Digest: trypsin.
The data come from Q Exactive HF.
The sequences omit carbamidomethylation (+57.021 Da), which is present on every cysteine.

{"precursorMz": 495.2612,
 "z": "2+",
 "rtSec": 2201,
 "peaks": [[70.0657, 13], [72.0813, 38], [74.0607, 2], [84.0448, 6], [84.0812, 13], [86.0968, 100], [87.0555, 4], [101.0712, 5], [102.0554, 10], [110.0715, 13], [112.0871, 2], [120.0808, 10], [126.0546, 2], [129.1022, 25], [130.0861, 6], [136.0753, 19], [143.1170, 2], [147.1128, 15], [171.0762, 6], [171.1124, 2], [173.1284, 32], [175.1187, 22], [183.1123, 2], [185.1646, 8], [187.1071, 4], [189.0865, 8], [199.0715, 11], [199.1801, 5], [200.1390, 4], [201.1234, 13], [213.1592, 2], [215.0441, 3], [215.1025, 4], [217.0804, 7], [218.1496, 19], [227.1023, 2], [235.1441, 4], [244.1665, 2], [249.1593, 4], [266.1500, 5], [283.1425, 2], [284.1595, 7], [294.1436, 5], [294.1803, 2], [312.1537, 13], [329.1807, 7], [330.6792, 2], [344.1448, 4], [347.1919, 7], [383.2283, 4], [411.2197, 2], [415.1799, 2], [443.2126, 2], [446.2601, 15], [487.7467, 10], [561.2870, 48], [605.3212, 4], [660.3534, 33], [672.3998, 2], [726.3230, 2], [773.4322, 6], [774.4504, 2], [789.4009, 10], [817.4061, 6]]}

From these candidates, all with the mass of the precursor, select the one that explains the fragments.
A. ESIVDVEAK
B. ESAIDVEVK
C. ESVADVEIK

ESIVDVEAK, candidate A.

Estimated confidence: 0.99
Peak annotations: 147.1128 -> y1; 218.1496 -> y2; 347.1919 -> y3; 446.2601 -> y4; 561.2870 -> y5; 660.3534 -> y6; 330.6792 -> y6 2+; 773.4322 -> y7; 217.0804 -> b2; 129.1022 -> y1-H2O; 130.0861 -> y1-NH3; 200.1390 -> y2-H2O; 201.1234 -> y2-NH3; 329.1807 -> y3-H2O; 199.0715 -> b2-H2O; 312.1537 -> b3-H2O; 411.2197 -> b4-H2O; 102.0554 -> a1; 189.0865 -> a2; 185.1646 -> internal IV-CO; 187.1071 -> internal VD-CO; 213.1592 -> internal IV; 215.1025 -> internal VD; 344.1448 -> internal DVE; 415.1799 -> internal DVEA; 443.2126 -> internal VDVE; 72.0813 -> V immonium; 84.0448 -> E-H2O immonium; 84.0812 -> K-NH3 immonium; 86.0968 -> L/I immonium